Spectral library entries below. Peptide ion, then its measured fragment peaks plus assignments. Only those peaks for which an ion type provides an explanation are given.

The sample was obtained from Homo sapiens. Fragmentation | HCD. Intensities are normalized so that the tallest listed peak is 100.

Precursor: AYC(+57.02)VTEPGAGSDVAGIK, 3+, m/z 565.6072
ion at 101.071, 5 = int(GA-CO) | ion at 102.055, 11 = imm. E | ion at 127.087, 9 = int(PG-CO) | ion at 129.066, 5 = int(GA) | ion at 129.102, 10 = y1-H2O |
ion at 130.086, 10 = y1-NH3 | ion at 133.043, 35 = imm. C(cam) | ion at 136.076, 56 = imm. Y | ion at 147.113, 22 = y1 | ion at 155.081, 33 = int(PG) |
ion at 183.113, 4 = int(VT-H2O) | ion at 201.123, 5 = int(VT) | ion at 207.113, 49 = a2 | ion at 213.088, 5 = int(TE-H2O) | ion at 226.119, 16 = int(PGA) |
ion at 231.097, 7 = int(TE) | ion at 232.112, 28 = int(C(+57.02)V-CO) | ion at 235.108, 17 = b2 | ion at 260.108, 16 = int(C(+57.02)V) | ion at 260.197, 6 = y2 |
ion at 283.139, 6 = int(PGAG) | ion at 284.123, 7 = int(EPG) | ion at 302.134, 5 = int(SDV) | ion at 317.218, 22 = y3 | ion at 324.101, 9 = int(YC(+57.02)) |
ion at 343.142, 26 = int(C(+57.02)VT-H2O) | ion at 361.154, 11 = int(C(+57.02)VT) | ion at 364.699, 6 = y8-H2O²⁺ | ion at 388.255, 29 = y4 | ion at 395.138, 39 = b3 |
ion at 477.257, 10 = y11-H2O²⁺ | ion at 485.199, 6 = int(PGAGSD) | ion at 486.262, 96 = y11²⁺ | ion at 487.325, 22 = y5 | ion at 490.197, 8 = int(C(+57.02)VTE) |
ion at 494.208, 7 = b4 | ion at 577.243, 7 = b5-H2O | ion at 595.252, 5 = b5 | ion at 602.352, 23 = y6 | ion at 689.383, 25 = y7 |
ion at 706.288, 15 = b6-H2O | ion at 724.297, 14 = b6 | ion at 728.392, 5 = y8-H2O | ion at 746.404, 100 = y8 | ion at 817.441, 32 = y9 |
ion at 860.365, 5 = b8-H2O | ion at 874.462, 60 = y10 | ion at 878.375, 7 = b8 | ion at 971.515, 31 = y11
Posterior probability: 0.99

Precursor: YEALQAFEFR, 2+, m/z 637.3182
ion at 120.082, 12 = imm. F | ion at 136.077, 73 = imm. Y | ion at 157.135, 8 = int(AL-CO) | ion at 175.120, 17 = y1 | ion at 185.130, 7 = int(AL) |
ion at 201.089, 6 = int(EA) | ion at 242.151, 6 = int(LQ) | ion at 249.125, 3 = int(FE-CO) | ion at 265.120, 79 = a2 | ion at 277.120, 3 = int(FE) |
ion at 293.115, 94 = b2 | ion at 305.163, 3 = y2-NH3 | ion at 313.188, 7 = int(ALQ) | ion at 322.189, 32 = y2 | ion at 364.153, 72 = b3 |
ion at 390.198, 8 = y6-H2O²⁺ | ion at 449.245, 6 = a4 | ion at 451.234, 10 = y3 | ion at 477.238, 4 = b4 | ion at 598.303, 27 = y4 |
ion at 669.340, 67 = y5 | ion at 779.389, 9 = y6-H2O | ion at 780.374, 18 = y6-NH3 | ion at 797.400, 82 = y6 | ion at 910.484, 49 = y7 |
ion at 964.492, 5 = y8-NH3 | ion at 981.521, 100 = y8 | ion at 1092.551, 4 = y9-H2O | ion at 1110.564, 14 = y9
Posterior probability: 0.99

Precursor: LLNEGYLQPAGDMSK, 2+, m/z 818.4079
ion at 129.102, 10 = y1-H2O | ion at 136.076, 9 = imm. Y | ion at 147.113, 7 = y1 | ion at 199.180, 24 = a2 | ion at 216.097, 6 = int(NE-CO) |
ion at 226.082, 7 = int(NE-H2O) | ion at 227.175, 15 = b2 | ion at 228.134, 4 = int(LN) | ion at 234.144, 5 = y2 | ion at 244.092, 16 = int(NE) |
ion at 301.114, 11 = int(NEG) | ion at 341.146, 8 = int(PAGD) | ion at 341.218, 11 = b3 | ion at 365.185, 8 = y3 | ion at 464.176, 6 = int(NEGY) |
ion at 537.234, 11 = y5 | ion at 608.271, 4 = y6 | ion at 662.352, 4 = a6 | ion at 673.321, 8 = b6-NH3 | ion at 687.312, 7 = y7-H2O |
ion at 690.342, 6 = b6 | ion at 705.322, 100 = y7 | ion at 803.423, 6 = b7 | ion at 815.369, 8 = y8-H2O | ion at 816.358, 26 = y8-NH3 |
ion at 833.382, 9 = y8 | ion at 946.463, 25 = y9 | ion at 1109.536, 9 = y10 | ion at 1166.552, 24 = y11 | ion at 1277.574, 4 = y12-H2O |
ion at 1295.591, 8 = y12 | ion at 1409.630, 10 = y13
Posterior probability: 0.99

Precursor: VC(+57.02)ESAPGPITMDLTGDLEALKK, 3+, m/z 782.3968
ion at 169.097, 5 = int(AP) | ion at 232.111, 12 = a2 | ion at 260.106, 33 = b2 | ion at 275.207, 9 = y2 | ion at 290.080, 19 = int(C(+57.02)E) |
ion at 348.122, 5 = int(TMD) | ion at 359.101, 7 = int(C(+57.02)ES-H2O) | ion at 365.217, 14 = int(PGPI) | ion at 377.113, 8 = int(C(+57.02)ES) | ion at 388.290, 4 = y3 |
ion at 389.147, 9 = b3 | ion at 448.146, 8 = int(C(+57.02)ESA) | ion at 459.331, 9 = y4 | ion at 519.223, 6 = a5 | ion at 547.215, 8 = b5 |
ion at 701.296, 5 = b7 | ion at 701.453, 11 = y6 | ion at 822.947, 12 = y15²⁺ | ion at 851.452, 6 = y16²⁺ | ion at 873.502, 20 = y8 |
ion at 890.981, 9 = y17-H2O²⁺ | ion at 899.984, 100 = y17²⁺ | ion at 935.504, 15 = y18²⁺ | ion at 974.553, 23 = y9 | ion at 979.018, 5 = y19²⁺ |
ion at 1034.540, 6 = y20-H2O²⁺ | ion at 1043.542, 9 = y20²⁺ | ion at 1087.636, 12 = y10 | ion at 1202.662, 17 = y11 | ion at 1333.697, 11 = y12 |
ion at 1334.704, 11 = y12 iso1 | ion at 1434.745, 21 = y13 | ion at 1798.950, 5 = y17
Posterior probability: 0.99